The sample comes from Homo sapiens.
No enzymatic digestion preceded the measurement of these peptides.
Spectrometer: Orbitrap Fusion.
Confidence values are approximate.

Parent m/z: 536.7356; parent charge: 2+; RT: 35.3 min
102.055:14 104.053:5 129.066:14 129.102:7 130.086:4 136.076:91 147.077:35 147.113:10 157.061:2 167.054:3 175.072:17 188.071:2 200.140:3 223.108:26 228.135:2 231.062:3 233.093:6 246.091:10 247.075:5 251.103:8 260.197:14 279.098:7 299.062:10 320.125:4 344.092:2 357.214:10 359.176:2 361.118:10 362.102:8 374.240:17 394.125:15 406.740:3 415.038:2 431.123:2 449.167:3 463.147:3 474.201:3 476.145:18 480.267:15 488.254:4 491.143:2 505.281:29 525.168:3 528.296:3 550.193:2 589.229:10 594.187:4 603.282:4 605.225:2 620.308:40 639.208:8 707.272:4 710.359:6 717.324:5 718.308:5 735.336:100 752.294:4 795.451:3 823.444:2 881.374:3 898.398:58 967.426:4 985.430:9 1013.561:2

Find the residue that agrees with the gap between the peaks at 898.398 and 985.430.
The spacing of 87.032 matches serine (S), whose residue mass is 87.032.

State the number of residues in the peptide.
The peptide is 9 residues long.

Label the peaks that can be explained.
y1 +K 147.11
y2 +L 260.20
y3 +N 374.24
y4 +M 505.28
y5 +D 620.31
y6 +D 735.34
y7 +Y 898.40
y8 +S 985.43
b2 +SS 175.07
y1-H2O 129.10
y1-NH3 130.09
y3-NH3 357.21
y4-NH3 488.25
y5-NH3 603.28
y6-H2O 717.32
y6-NH3 718.31
y7-NH3 881.37
y8-H2O 967.43
b2-H2O 157.06
b3-H2O 320.13
a2 147.08
int(NL-CO) 200.14
int(SY-CO) 223.11
int(NL) 228.14
int(DD) 231.06
int(SY-H2O) 233.09
int(MN) 246.09
int(DM) 247.08
int(SY) 251.10
int(YD) 279.10
int(MNL) 359.18
int(DMN) 361.12
int(DDM) 362.10
int(YDD) 394.13
int(DMNL) 474.20
int(DDMN) 476.15
int(YDDM) 525.17
immonium M 104.05
immonium Y 136.08

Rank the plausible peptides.
SSYDDMNLK
Estimated probability: 99%
Not ruled out: none in contention

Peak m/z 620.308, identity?
mz=620.308; ion=y5; description=the last 5 residues (DMNLK), charge 1+

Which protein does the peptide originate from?
SUN domain-containing ossification factor (SUCO, Q9UBS9), residues 1061 to 1069.

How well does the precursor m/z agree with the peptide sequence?
The m/z should be 536.7344 in theory, so the error is +2.2 ppm.

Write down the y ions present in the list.
y1, y2, y3, y4, y5, y6, y7 and y8.